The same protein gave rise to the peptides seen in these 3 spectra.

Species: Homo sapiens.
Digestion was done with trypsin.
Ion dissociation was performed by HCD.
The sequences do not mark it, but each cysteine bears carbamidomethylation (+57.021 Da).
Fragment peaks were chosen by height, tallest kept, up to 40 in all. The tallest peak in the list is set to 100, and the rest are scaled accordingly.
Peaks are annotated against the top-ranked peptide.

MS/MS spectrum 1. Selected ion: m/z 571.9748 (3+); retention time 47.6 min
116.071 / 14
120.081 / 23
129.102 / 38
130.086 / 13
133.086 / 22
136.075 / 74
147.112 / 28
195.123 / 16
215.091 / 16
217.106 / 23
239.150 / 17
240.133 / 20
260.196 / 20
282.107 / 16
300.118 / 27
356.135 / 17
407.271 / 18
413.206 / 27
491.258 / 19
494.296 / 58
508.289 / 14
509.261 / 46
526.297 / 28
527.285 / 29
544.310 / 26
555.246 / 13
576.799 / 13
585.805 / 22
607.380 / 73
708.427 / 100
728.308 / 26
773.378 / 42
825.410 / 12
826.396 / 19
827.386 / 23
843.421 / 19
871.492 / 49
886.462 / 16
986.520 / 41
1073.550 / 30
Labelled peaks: 147.112 = y1 +K; 260.196 = y2 +L; 494.296 = y4 +SF; 607.380 = y5 +L; 708.427 = y6 +T; 871.492 = y7 +Y; 986.520 = y8 +D; 1073.550 = y9 +S; 585.805 = y10 2+ +P; 544.310 = b5; 843.421 = b8 +PSD; 129.102 = y1-H2O; 130.086 = y1-NH3; 576.799 = y10-H2O 2+; 239.150 = b2-H2O; 240.133 = b2-NH3; 120.081 = b2-H2O 2+; 526.297 = b5-H2O; 527.285 = b5-NH3; 825.410 = b8-H2O; 826.396 = b8-NH3; 413.206 = b8-H2O 2+; 282.107 = internal PSD-H2O; 300.118 = internal PSD; 136.075 = immonium Y
Shortlist:
- QKVSTPSDYTLSFLK | 99%

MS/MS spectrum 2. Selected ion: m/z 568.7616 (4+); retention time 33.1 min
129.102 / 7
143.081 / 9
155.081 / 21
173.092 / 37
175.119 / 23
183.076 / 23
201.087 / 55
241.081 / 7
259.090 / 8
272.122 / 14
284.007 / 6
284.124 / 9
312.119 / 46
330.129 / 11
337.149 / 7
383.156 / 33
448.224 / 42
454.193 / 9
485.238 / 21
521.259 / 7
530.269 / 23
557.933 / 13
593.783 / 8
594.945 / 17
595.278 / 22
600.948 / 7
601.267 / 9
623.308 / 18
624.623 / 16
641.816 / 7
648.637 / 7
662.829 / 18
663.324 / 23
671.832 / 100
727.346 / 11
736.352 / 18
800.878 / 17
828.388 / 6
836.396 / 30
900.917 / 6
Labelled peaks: 175.119 = y1 +R; 530.269 = y9 2+; 623.308 = y10 2+ +W; 671.832 = y11 2+ +P; 448.224 = y11 3+; 736.352 = y12 2+ +E; 800.878 = y13 2+ +E; 836.396 = y14 2+ +A; 557.933 = y14 3+; 900.917 = y15 2+ +E; 600.948 = y15 3+; 624.623 = y16 3+ +A; 201.087 = b2 +EA; 330.129 = b3 +E; 521.259 = y9-H2O 2+; 662.829 = y11-H2O 2+; 663.324 = y11-NH3 2+; 727.346 = y12-H2O 2+; 183.076 = b2-H2O; 312.119 = b3-H2O; 383.156 = b4-H2O; 454.193 = b5-H2O; 173.092 = a2; 143.081 = internal AA; 241.081 = internal EE-H2O; 259.090 = internal EE; 272.122 = internal AEA
Shortlist:
- EAEAAEAEEPWGEEAREGRR | 99%

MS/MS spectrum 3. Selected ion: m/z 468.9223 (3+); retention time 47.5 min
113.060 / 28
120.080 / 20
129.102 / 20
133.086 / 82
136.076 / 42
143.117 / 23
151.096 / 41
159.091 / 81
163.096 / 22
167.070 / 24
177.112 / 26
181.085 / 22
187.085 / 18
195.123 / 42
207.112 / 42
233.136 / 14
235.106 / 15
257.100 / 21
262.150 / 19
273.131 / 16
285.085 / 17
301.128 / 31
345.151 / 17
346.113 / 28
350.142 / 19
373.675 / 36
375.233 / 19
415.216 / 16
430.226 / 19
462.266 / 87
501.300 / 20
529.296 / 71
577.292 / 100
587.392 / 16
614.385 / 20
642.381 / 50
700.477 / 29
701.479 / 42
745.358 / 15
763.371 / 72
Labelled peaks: 262.150 = y2 +SR; 375.233 = y3 +L; 462.266 = y4 +S; 577.292 = y5 +N(+0.98); 763.371 = y6 +W; 430.226 = b4; 529.296 = b5 +V; 642.381 = b6 +I; 745.358 = y6-H2O; 373.675 = y6-NH3 2+; 501.300 = a5; 614.385 = a6; 415.216 = internal SDVI; 159.091 = immonium W
Shortlist:
- KVSDVIWN(+0.98)SLSR | 99%

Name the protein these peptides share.
Menin (MEN1, O00255).

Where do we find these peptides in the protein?
KVSDVIWNSLSR (120-131), EAEAAEAEEPWGEEAREGRR (461-480), QKVSTPSDYTLSFLK (590-604).

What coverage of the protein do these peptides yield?
47 out of 610 residues (8%).